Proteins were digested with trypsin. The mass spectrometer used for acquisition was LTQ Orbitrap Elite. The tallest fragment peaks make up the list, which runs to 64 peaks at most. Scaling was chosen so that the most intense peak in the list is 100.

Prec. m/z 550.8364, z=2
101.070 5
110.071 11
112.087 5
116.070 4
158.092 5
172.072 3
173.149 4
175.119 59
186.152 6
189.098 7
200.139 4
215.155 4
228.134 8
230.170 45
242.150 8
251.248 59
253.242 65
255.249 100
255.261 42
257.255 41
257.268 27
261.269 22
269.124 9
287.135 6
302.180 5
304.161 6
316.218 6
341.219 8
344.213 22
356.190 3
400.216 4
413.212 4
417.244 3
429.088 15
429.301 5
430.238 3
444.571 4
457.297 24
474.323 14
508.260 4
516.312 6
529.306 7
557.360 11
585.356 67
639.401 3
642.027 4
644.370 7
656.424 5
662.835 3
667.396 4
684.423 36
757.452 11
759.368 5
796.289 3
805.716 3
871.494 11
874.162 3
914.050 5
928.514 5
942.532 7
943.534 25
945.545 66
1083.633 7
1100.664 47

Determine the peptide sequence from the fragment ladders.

The precursor's neutral mass is 1099.658 Da, given m/z 550.8364 and charge 2+.

y series, C-terminal end first, starting from the mass of water plus a proton (19.018):
y1 175.119: +156.101 = R
y2 304.161: +129.042 = E
y3 417.244: +113.083 = L/I
y4 516.312: +99.068 = V
y5 644.370: +128.058 = Q
y6 757.452: +113.082 = L/I
MH+ - last y ion: 343.21 = N with the terminal +229.16

Reading the b ions from the N-terminus, with a proton (1.007) as the start:
b1 344.213: +343.206 = N with the terminal +229.16
b2 457.297: +113.084 = L/I
b3 585.356: +128.059 = Q
b4 684.423: +99.067 = V
The last b ion falls 398.23 short of MH+ minus water, which corresponds to unidentified residues

The peptide that matches is (tmt)-NLQVIER, with a calculated mass of 1099.655 Da. The steps do not tell L from I, so the letters chosen there are not shown by the ladders.

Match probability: 99%
Peak assignments: 101.070 = Imm-Q | 112.087 = Imm-R-NH3 | 158.092 = y1-NH3 | 175.119 = y1 | 230.170 = cleaved tag | 287.135 = y2-NH3 | 304.161 = y2 | 316.218 = a1 | 341.219 = internal LQV | 344.213 = b1 | 400.216 = y3-NH3 | 417.244 = y3 | 429.301 = a2 | 457.297 = b2 | 516.312 = y4 | 557.360 = a3 | 585.356 = b3 | 644.370 = y5 | 656.424 = a4 | 667.396 = b4-NH3 | 684.423 = b4 | 757.452 = y6 | 1100.664 = prec